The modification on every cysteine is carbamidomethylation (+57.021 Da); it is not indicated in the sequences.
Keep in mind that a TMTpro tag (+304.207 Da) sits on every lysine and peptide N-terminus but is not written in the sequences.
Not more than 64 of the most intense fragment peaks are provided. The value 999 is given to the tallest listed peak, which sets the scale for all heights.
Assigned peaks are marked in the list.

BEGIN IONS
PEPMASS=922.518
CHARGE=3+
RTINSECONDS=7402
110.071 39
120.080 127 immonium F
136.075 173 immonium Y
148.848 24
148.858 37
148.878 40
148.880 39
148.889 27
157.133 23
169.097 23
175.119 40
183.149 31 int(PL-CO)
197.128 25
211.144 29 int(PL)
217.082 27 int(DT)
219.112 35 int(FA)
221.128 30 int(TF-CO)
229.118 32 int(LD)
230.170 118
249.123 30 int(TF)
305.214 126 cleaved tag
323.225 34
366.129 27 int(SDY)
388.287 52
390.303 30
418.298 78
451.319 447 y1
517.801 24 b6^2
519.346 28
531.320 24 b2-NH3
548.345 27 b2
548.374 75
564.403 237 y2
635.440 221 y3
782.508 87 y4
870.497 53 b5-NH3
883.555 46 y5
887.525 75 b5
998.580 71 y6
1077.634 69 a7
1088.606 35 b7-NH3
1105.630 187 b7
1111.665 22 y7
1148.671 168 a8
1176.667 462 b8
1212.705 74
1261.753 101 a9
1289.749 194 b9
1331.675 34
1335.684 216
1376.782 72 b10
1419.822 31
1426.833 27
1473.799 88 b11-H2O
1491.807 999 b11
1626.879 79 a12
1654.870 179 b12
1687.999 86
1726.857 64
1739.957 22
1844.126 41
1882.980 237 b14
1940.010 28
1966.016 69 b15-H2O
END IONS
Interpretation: SRPLEFAAISDYLDTFALK (prob. 99%)
Chemical formula: C116[13C]14H203N25[15N]4O36
Bonds covered: 15 of 18
From protein: Sorting nexin-30 (Snx30, Q8CE50)
Organism: Mus musculus
Neutral mass: 2764.532 Da

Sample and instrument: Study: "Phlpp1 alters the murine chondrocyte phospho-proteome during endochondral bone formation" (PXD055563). Sample from Mus musculus. Sample details: material: chondrocytes; extract: total protein (unenriched); fraction: 03. Digest: trypsin. Analysis was carried out on Orbitrap Fusion Lumos.